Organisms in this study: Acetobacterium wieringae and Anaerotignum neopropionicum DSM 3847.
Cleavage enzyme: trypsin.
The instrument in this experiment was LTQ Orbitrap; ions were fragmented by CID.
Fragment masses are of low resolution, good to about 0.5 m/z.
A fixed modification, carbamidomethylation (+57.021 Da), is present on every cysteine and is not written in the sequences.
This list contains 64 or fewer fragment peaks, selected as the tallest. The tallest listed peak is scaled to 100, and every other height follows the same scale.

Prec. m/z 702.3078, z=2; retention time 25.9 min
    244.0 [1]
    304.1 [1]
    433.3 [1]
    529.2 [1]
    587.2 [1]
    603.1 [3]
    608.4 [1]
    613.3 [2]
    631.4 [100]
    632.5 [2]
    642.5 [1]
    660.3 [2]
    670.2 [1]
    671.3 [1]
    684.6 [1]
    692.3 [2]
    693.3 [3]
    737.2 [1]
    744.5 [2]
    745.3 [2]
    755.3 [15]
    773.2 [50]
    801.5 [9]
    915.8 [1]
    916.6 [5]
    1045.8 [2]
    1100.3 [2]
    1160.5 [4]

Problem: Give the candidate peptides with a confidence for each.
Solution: GWDEDGIPTEER
Confidence in the match: 0.99
Other possibilities: none found

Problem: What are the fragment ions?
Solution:
631.4: y5+
773.2: b7+
755.3: b7-H2O+
801.5: y7+
916.6: y8+
1160.5: y10+
603.1: b5+
693.3: precursor-H2O++
745.3: a7+
1100.3: b10+
744.5: y6+
632.5: y5+ 13C
660.3: b6+

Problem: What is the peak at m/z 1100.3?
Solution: m/z 1100.3, ion b10+, the first 10 residues (GWDEDGIPTE), charge 1+.